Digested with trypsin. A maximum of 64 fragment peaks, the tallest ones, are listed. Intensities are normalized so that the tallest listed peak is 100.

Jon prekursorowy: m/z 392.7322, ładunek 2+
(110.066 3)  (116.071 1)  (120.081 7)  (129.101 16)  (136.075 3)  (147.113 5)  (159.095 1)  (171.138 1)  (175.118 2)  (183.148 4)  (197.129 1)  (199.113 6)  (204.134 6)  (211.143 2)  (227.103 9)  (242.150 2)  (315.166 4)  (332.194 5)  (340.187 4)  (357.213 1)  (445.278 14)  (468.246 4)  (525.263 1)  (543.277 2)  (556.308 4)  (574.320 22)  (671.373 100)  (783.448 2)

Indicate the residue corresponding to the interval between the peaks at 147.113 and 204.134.
Observed difference: 57.021. Matching residue: glycine (G). Residue mass: 57.021.

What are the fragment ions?
147.113 = y1+ +K | 204.134 = y2+ +G | 332.194 = y3+ +Q | 445.278 = y4+ +L | 574.320 = y5+ +E | 671.373 = y6+ +P | 211.143 = b2+ +LP | 340.187 = b3+ +E | 129.101 = y1-H2O+ | 315.166 = y3-NH3+ | 556.308 = y5-H2O+ | 183.148 = a2+ | 227.103 = int(PE) | 242.150 = int(LQ) | 468.246 = int(PELQ) | 525.263 = int(PELQG)

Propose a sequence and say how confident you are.
#1 LPELQGK	99%

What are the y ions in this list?
y1, y2, y3, y4, y5 and y6.